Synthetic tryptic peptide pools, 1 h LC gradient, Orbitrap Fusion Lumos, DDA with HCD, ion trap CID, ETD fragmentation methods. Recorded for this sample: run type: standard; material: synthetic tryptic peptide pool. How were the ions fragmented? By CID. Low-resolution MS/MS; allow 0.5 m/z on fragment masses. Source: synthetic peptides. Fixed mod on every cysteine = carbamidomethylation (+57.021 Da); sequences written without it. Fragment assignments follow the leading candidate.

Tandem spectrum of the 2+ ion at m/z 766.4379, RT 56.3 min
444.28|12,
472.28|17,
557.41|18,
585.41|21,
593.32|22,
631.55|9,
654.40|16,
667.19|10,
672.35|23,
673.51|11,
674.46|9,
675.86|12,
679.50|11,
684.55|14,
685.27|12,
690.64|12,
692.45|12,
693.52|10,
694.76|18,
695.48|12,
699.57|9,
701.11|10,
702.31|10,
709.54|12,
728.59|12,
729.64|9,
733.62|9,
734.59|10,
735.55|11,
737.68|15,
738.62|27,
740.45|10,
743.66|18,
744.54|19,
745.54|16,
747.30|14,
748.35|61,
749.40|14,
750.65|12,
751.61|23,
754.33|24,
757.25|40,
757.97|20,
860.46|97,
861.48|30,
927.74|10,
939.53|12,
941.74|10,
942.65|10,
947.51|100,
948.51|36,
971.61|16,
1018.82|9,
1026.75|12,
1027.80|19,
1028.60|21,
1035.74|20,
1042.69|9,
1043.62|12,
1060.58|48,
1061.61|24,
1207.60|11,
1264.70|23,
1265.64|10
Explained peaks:
| m/z | ion |
|---|---|
| 593.32 | y5 |
| 692.45 | y6 +V |
| 860.46 | y8 +PA |
| 947.51 | y9 +S |
| 1060.58 | y10 +L |
| 1207.60 | y11 +F |
| 1264.70 | y12 +G |
| 472.28 | b5 |
| 585.41 | b6 +L |
| 672.35 | b7 +S |
| 939.53 | b10 +PAV |
| 1043.62 | y10-NH3 |
| 654.40 | b7-H2O |
| 444.28 | a5 |
| 557.41 | a6 |
| 757.25 | precursor-H2O 2+ |
| 673.51 | b7 iso1 |
| 861.48 | y8 iso1 |
| 948.51 | y9 iso1 |
| 1061.61 | y10 iso1 |
| 1265.64 | y12 iso1 |
Likeliest peptide: PGIGFLSPAVGTLFR
Conf.: firm
Modified residues: none; Elemental formula: C73H114N18O18; Intensity explained: 49%; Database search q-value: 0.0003; Measured neutral mass: 1530.861 Da; Cleavage: one end was not made by the enzyme; Stretches of unproven order: P1-I3, P8-A9, G11-R15